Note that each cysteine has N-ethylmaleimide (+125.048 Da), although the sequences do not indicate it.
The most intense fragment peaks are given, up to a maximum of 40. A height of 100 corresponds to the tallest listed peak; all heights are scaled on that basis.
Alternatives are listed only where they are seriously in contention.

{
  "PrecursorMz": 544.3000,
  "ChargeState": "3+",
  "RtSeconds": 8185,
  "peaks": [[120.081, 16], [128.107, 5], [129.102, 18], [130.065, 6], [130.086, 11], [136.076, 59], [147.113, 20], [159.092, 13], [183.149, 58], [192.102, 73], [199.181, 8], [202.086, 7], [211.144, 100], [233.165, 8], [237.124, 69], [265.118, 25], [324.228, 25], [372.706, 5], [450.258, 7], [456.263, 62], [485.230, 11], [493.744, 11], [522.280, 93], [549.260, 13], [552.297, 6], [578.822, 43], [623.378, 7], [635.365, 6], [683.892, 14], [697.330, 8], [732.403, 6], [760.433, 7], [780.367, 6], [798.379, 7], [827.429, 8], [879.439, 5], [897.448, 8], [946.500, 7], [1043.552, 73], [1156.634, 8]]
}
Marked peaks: y1-H2O = 129.10; y1-NH3 = 130.09; immonium Y = 136.08; y1 = 147.11; PL-CO internal = 183.15; PL internal = 211.14; a2 = 237.12; b2 = 265.12; PLL internal = 324.23; y12^3 = 456.26; y9^2 = 522.28; y10^2 = 578.82; y5 = 623.38; y11^2 = 635.37; y12^2 = 683.89; PGEHYI internal = 697.33; y6 = 760.43; y8 = 946.50; y9 = 1043.55; y10 = 1156.63
Proposed peptides:
  YTPLLPGEHYITVK (confidence 0.99)
Molecular formula: C78H119N17O21; Calculated monoisotopic mass: 1629.8766 Da; Precursor error: +0.9 ppm; Matched intensity: 76%; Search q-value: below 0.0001; Measured neutral mass: 1629.878 Da; Residues the ladder does not order: Y1-T2, G7-E8, Y10-V13

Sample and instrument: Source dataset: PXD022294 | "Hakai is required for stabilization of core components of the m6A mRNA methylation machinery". Sampled organism(s): Drosophila melanogaster. Conditions of this sample: strain: S2R+; material: cells; genotype: control knockdown (lacZ dsRNA). The proteins had been digested by trypsin. MS instrument: Q Exactive Plus | fragmentation: HCD.